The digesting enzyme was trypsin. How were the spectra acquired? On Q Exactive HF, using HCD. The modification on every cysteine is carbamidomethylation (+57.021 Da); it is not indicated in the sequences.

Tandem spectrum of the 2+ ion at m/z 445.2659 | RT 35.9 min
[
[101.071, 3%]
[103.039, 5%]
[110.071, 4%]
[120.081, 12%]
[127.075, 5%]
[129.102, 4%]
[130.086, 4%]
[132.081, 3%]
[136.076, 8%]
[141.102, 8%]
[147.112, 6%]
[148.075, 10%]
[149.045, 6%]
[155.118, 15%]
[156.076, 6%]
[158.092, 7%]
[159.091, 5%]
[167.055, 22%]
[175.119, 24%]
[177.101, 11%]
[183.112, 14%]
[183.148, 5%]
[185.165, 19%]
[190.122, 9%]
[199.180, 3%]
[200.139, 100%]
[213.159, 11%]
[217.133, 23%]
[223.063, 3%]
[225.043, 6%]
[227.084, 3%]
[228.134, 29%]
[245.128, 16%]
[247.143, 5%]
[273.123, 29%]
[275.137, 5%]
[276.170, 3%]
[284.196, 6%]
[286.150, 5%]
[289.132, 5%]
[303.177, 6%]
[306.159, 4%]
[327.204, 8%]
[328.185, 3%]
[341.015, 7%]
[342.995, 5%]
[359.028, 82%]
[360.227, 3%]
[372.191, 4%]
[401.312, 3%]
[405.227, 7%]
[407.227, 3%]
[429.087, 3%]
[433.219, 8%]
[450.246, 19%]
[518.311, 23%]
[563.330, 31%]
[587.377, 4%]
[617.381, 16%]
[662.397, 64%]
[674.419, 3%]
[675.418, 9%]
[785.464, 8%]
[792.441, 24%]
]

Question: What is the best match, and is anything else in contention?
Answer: NIVIFGAR, probability 98%

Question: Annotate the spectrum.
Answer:
y1+	175.119
y3+	303.177
y4+	450.246
y5+	563.330
y6+	662.397
b2+	228.134
b3+	327.204
y1-NH3+	158.092
y3-NH3+	286.150
y4-NH3+	433.219
a2+	200.139
int. VIF	360.227
imm. F	120.081

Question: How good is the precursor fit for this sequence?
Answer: Theoretical m/z 445.2663; mass error -1.0 ppm.

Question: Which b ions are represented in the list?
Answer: b2 and b3.

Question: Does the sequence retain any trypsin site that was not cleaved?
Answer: None.

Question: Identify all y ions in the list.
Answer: y1, y3, y4, y5 and y6.